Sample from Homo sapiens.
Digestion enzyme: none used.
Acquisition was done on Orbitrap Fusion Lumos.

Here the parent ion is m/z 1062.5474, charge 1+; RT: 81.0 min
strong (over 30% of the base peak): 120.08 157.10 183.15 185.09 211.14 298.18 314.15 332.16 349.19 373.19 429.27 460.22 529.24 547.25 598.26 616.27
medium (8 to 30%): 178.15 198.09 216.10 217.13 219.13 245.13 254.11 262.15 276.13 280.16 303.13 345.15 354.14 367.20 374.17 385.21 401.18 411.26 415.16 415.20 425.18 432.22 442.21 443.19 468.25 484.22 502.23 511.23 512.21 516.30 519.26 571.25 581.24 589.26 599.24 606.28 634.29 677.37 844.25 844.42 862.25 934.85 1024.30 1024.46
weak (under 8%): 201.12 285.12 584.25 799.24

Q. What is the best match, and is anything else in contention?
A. SPFQSSPLSL (firm)

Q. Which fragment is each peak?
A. immonium F = 120.08 | a2 = 157.10 | b2 = 185.09 | y2-H2O = 201.12 | y2 = 219.13 | internal SPL-H2O = 280.16 | internal QSS-H2O = 285.12 | internal SPL = 298.18 | internal QSS = 303.13 | b3 = 332.16 | internal PFQ = 373.19 | internal SSPL = 385.21 | y4-H2O = 411.26 | y4 = 429.27 | a4 = 432.22 | b4 = 460.22 | y5 = 516.30 | a5 = 519.26 | b5-H2O = 529.24 | b5 = 547.25 | a6 = 606.28 | b6-H2O = 616.27 | b6 = 634.29 | b8 = 844.42

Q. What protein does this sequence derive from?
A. Sterol regulatory element-binding protein 1 (SREBF1, P36956), residues 434 to 443.

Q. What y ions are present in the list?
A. y2, y4 and y5.

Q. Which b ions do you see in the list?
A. b2, b3, b4, b5, b6 and b8.